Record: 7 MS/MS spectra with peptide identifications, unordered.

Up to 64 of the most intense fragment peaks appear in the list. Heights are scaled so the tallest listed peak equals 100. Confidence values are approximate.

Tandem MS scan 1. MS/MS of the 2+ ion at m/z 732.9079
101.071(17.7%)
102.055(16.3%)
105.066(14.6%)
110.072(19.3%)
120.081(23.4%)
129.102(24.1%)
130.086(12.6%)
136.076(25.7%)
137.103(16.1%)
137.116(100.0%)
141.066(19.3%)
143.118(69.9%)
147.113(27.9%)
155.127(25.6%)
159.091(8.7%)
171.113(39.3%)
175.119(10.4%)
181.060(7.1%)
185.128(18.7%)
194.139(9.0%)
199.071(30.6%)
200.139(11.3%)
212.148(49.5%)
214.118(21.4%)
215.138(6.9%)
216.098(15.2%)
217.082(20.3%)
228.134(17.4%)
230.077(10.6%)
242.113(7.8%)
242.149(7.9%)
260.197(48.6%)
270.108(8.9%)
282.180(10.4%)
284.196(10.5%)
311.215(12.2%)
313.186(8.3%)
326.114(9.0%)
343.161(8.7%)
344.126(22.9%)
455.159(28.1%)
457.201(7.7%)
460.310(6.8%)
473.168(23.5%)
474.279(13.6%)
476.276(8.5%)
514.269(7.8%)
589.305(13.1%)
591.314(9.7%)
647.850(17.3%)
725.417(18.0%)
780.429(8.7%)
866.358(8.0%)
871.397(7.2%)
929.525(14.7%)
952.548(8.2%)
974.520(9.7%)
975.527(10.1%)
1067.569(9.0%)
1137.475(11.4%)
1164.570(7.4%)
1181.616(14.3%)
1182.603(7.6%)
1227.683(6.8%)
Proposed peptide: GILNDNIK[+8.0142]DYVGK[+8.0142] - 99%
Theoretical neutral mass: 1463.7955 Da
Backbone bonds with an ion: 10 of 12
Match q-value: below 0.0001
From protein: Lysine-specific demethylase RSBN1L (RSBN1L, Q6PCB5)
Protein's organism: Homo sapiens
Fragment annotation: imm Y at 136.076, y(1)-18 at 137.116, a(2) at 143.118, y(1) at 155.127, b(2) at 171.113, y(2)-18 at 194.139, y(2) at 212.148, b(3) at 284.196, y(3) at 311.215, int LND at 343.161, int LNDN at 457.201, y(4) at 474.279, y(5) at 589.305, y(10)^2 at 591.314, y(11)^2 at 647.850, y(6) at 725.417, y(8) at 952.548, y(9) at 1067.569, y(10)-17 at 1164.570, y(10) at 1181.616

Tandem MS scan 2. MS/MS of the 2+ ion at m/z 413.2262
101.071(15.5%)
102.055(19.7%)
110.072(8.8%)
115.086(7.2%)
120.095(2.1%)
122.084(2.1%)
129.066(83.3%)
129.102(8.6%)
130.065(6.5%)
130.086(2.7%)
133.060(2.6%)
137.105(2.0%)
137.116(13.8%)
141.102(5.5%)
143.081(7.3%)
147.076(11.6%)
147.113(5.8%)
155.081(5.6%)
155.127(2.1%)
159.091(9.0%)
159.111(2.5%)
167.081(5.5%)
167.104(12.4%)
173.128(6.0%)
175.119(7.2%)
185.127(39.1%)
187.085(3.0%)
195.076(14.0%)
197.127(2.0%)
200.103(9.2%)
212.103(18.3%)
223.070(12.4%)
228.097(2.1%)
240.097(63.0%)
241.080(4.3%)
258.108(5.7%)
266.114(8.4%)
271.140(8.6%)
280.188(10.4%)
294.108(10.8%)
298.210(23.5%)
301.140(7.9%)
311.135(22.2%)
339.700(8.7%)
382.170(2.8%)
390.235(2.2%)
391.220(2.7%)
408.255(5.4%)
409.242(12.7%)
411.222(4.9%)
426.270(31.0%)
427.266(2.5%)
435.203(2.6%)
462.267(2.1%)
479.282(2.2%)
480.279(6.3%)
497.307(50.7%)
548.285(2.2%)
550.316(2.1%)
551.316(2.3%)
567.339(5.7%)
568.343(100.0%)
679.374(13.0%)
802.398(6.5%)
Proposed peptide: EQAAQLR[+10.0083] - 99%
Theoretical neutral mass: 824.4380 Da
Backbone bonds with an ion: 5 of 6
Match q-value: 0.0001
Fragment annotation: imm Q at 101.071, a(1) at 102.055, int AA-28 at 115.086, int AA at 143.081, y(1) at 185.127, int QA at 200.103, b(2)-18 at 240.097, b(2)-17 at 241.080, b(2) at 258.108, int QAA at 271.140, y(2) at 298.210, b(3)-18 at 311.135, b(4)-18 at 382.170, y(3)-17 at 409.242, y(3) at 426.270, y(4)-17 at 480.279, y(4) at 497.307, y(5)-17 at 551.316, y(5) at 568.343, y(6)-17 at 679.374

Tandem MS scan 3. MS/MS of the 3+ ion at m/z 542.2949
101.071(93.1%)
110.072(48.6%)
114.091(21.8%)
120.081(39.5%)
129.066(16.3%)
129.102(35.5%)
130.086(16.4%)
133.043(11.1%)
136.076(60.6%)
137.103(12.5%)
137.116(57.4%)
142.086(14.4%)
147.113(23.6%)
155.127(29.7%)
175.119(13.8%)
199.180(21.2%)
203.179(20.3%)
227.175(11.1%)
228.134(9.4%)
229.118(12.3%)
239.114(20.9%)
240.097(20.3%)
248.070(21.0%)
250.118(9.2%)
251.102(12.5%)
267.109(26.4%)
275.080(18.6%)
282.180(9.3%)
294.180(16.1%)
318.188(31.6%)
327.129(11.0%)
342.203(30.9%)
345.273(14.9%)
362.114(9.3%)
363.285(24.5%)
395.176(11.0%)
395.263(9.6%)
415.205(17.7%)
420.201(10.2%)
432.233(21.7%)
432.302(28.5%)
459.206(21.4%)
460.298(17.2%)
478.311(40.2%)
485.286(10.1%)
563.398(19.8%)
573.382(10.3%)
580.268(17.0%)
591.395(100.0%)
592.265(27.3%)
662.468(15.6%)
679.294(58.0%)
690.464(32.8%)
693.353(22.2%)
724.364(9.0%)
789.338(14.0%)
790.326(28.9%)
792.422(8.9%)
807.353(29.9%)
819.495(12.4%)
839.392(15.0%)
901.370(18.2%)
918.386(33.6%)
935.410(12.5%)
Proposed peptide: K[+8.0142]LLDLVQQSC[+57.0215]NYK[+8.0142] - 99%
Theoretical neutral mass: 1623.8625 Da
Backbone bonds with an ion: 10 of 12
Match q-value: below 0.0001
From protein: NHP2-like protein 1 (SNU13, P55769)
Protein's organism: Homo sapiens
Fragment annotation: imm Q at 101.071, imm C(cam) at 133.043, imm Y at 136.076, y(1)-18 at 137.116, y(1) at 155.127, int LL-28 at 199.180, int LL at 227.175, int VQ at 228.134, int LD at 229.118, int SC[+57.0215] at 248.070, int C[+57.0215]N at 275.080, y(2) at 318.188, int LLD at 342.203, b(3)-18 at 345.273, int SC[+57.0215]N at 362.114, b(3) at 363.285, y(6)-18^2 at 395.176, y(3)-17 at 415.205, y(3) at 432.233, y(7)-18^2 at 459.206, b(4)-18 at 460.298, b(4) at 478.311, a(5) at 563.398, b(5)-18 at 573.382, b(5) at 591.395, y(4) at 592.265, a(6) at 662.468, y(5) at 679.294, b(6) at 690.464, y(6)-18 at 789.338, y(6)-17 at 790.326, y(6) at 807.353, y(7)-17 at 918.386, y(7) at 935.410

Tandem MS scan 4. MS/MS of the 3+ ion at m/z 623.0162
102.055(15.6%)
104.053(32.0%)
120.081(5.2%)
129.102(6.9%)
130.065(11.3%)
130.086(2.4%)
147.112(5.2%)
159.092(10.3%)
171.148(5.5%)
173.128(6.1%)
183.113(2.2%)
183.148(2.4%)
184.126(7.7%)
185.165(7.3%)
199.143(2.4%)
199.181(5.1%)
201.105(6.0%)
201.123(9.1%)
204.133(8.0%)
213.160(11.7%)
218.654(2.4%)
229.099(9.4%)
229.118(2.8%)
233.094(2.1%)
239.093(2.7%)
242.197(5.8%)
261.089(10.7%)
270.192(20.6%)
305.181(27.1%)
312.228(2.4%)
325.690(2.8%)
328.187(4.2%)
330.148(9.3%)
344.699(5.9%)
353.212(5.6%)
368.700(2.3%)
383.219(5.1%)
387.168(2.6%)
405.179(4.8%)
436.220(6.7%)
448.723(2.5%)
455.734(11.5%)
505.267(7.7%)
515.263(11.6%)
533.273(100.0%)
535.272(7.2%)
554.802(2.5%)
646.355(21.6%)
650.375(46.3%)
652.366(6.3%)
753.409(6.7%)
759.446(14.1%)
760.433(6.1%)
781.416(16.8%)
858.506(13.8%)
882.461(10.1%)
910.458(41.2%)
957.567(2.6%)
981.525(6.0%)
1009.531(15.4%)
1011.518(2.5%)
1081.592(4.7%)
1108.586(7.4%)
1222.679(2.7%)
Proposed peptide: RIPPWMEVVLIPMTGK - 99%
Theoretical neutral mass: 1866.0260 Da
Backbone bonds with an ion: 13 of 15
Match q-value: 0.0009
From protein: DNA-directed RNA polymerase I subunit RPA2 (POLR1B, Q9H9Y6)
Protein's organism: Homo sapiens
Fragment annotation: imm E at 102.055, imm M at 104.053, y(1)-18 at 129.102, y(1)-17 at 130.086, y(1) at 147.112, imm W at 159.092, int VV-28 at 171.148, b(3)^2 at 184.126, int VL-28 at 185.165, int VV at 199.143, int PM-28 at 201.105, int EV-28 at 201.123, y(2) at 204.133, int VL at 213.160, int PM at 229.099, int EV at 229.118, int MT at 233.094, a(2) at 242.197, int ME at 261.089, b(2) at 270.192, y(3) at 305.181, int VVL at 312.228, b(5)^2 at 325.690, int EVV at 328.187, int PMT at 330.148, int PMTG at 387.168, y(4) at 436.220, b(7)^2 at 455.734, b(8)^2 at 505.267, y(5)-18 at 515.263, y(5) at 533.273, b(9)^2 at 554.802, y(6) at 646.355, b(5) at 650.375, y(7) at 759.446, b(6) at 781.416, y(8) at 858.506, a(7) at 882.461, b(7) at 910.458, y(9) at 957.567, a(8) at 981.525, b(8) at 1009.531, b(9) at 1108.586

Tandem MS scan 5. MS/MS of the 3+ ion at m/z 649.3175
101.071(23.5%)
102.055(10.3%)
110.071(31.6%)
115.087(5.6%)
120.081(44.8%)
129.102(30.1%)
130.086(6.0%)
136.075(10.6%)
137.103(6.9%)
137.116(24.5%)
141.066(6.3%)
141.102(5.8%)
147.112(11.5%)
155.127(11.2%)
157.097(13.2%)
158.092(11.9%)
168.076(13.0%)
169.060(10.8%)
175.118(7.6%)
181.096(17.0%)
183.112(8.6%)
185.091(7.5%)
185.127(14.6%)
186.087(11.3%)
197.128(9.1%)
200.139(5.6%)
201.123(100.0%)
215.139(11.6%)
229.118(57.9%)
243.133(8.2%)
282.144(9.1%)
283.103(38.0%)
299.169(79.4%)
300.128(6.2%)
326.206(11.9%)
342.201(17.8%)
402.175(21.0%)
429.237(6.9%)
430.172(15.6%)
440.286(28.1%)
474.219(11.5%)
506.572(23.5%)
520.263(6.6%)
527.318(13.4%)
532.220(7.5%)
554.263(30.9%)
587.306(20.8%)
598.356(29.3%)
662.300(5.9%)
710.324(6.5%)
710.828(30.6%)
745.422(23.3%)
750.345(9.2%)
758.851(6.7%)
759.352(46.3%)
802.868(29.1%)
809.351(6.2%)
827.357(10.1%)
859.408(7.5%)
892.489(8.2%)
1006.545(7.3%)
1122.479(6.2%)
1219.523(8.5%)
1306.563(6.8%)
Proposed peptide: DLLSPPTDNR[+10.0083]PGQMDNR[+10.0083] - 99%
Theoretical neutral mass: 1944.9227 Da
Backbone bonds with an ion: 8 of 16
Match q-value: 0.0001
From protein: Lysine-specific demethylase 2B (KDM2B, Q8NHM5)
Protein's organism: Homo sapiens
Fragment annotation: imm Q at 101.071, int SP-28 at 157.097, int GQ-28 at 158.092, int SP at 185.091, y(1) at 185.127, int GQ at 186.087, a(2) at 201.123, b(2) at 229.118, y(2)-17 at 282.144, y(2) at 299.169, b(3) at 342.201, b(4) at 429.237, y(9)^2 at 554.263, y(11)^2 at 662.300, y(12)^2 at 710.828, y(13)-18^2 at 750.345, y(13)^2 at 759.352, y(14)^2 at 802.868, y(7)-18 at 809.351, y(15)^2 at 859.408, y(11)-17 at 1306.563

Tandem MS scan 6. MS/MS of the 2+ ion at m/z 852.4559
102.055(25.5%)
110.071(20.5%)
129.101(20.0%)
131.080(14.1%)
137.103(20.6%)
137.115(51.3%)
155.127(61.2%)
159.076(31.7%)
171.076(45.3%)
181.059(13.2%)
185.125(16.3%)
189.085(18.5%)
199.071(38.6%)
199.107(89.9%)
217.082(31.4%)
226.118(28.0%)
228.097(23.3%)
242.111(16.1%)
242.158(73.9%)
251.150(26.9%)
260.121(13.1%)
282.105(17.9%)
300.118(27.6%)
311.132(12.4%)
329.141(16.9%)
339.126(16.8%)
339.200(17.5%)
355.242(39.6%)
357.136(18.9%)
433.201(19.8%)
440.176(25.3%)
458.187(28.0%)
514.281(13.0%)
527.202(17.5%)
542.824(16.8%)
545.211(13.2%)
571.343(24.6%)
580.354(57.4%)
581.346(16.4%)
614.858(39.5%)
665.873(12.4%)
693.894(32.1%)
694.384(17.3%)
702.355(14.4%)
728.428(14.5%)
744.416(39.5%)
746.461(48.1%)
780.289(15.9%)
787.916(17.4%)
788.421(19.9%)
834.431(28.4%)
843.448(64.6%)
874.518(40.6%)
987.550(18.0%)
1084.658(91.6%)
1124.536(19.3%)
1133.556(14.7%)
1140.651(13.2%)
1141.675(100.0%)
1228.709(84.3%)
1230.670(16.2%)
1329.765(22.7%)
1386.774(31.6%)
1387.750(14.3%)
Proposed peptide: ESTGTSGPLQR[+10.0083]PQLSK[+8.0142] - 99%
Theoretical neutral mass: 1702.8969 Da
Backbone bonds with an ion: 12 of 15
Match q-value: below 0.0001
From protein: Non-homologous end-joining factor 1 (NHEJ1, Q9H9Q4)
Protein's organism: Homo sapiens
Fragment annotation: a(1) at 102.055, int TG-28 at 131.080, y(1)-18 at 137.115, y(1) at 155.127, int TG at 159.076, a(2) at 189.085, b(2)-18 at 199.071, b(2) at 217.082, int PQ at 226.118, int SGP at 242.111, y(2) at 242.158, int TGT at 260.121, b(3)-18 at 300.118, int PLQ at 339.200, y(3) at 355.242, b(4)-18 at 357.136, b(5)-18 at 458.187, y(10)^2 at 571.343, y(5) at 580.354, y(11)^2 at 614.858, y(13)^2 at 693.894, y(14)^2 at 744.416, y(6) at 746.461, precursor-18^2 at 843.448, y(7) at 874.518, y(9) at 1084.658, y(10) at 1141.675, y(11) at 1228.709, y(12) at 1329.765, y(13) at 1386.774

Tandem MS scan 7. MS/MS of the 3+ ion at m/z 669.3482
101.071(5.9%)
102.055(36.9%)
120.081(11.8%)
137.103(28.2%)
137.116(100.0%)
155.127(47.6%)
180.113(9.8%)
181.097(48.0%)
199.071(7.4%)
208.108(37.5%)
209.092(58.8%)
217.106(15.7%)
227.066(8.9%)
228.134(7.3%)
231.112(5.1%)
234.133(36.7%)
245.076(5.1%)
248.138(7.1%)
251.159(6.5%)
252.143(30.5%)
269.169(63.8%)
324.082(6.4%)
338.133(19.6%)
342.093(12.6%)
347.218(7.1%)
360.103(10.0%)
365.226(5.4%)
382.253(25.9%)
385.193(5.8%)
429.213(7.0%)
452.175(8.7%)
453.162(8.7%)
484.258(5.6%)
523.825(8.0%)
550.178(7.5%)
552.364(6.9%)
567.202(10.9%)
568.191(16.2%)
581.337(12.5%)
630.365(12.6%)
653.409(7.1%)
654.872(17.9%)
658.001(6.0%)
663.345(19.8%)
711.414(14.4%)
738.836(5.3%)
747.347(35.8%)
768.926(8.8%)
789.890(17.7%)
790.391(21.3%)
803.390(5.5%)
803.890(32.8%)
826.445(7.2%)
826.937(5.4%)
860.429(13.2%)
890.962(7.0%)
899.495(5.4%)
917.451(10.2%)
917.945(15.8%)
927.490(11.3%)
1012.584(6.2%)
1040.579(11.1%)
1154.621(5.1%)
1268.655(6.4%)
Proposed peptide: QPEDDLFDR[+10.0083]LNTGILNK[+8.0142] - 99%
Theoretical neutral mass: 2005.0235 Da
Backbone bonds with an ion: 12 of 16
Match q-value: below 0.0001
From protein: DNA topoisomerase 1 (TOP1, P11387)
Protein's organism: Homo sapiens
Fragment annotation: a(1) at 101.071, imm E at 102.055, imm F at 120.081, y(1)-18 at 137.116, y(1) at 155.127, b(2)-18 at 208.108, b(2)-17 at 209.092, int ED-18 at 227.066, int LN at 228.134, int ED at 245.076, y(2)-18 at 251.159, y(2)-17 at 252.143, y(2) at 269.169, b(3)-17 at 338.133, int EDD-18 at 342.093, int EDD at 360.103, y(3)-17 at 365.226, y(3) at 382.253, int FDR[+10.0083] at 429.213, b(4)-18 at 452.175, b(4)-17 at 453.162, y(9)^2 at 523.825, y(5) at 552.364, b(5)-18 at 567.202, b(5)-17 at 568.191, y(10)^2 at 581.337, y(6) at 653.409, y(11)^2 at 654.872, precursor-18^3 at 663.345, y(12)^2 at 711.414, b(13)-18^2 at 747.347, y(13)^2 at 768.926, b(14)-18^2 at 803.890, y(14)^2 at 826.445, b(15)-18^2 at 860.429, y(15)^2 at 890.962, b(16)-18^2 at 917.451, b(16)-17^2 at 917.945

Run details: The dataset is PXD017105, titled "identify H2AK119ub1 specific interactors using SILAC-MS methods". The material is from Homo sapiens. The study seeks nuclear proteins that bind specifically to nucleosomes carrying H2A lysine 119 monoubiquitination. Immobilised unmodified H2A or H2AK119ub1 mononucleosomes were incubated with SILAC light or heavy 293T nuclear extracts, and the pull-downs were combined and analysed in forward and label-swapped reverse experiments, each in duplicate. Recorded for this sample: strain: HEK293T; material: nuclear extract pull-down; extract: mononucleosome pull-down, in-gel digest; bait: H2AK119ub1 mononucleosome and unmodified H2A mononucleosome mixed. For digestion, trypsin was used. Data were collected with HCD fragmentation on Q Exactive.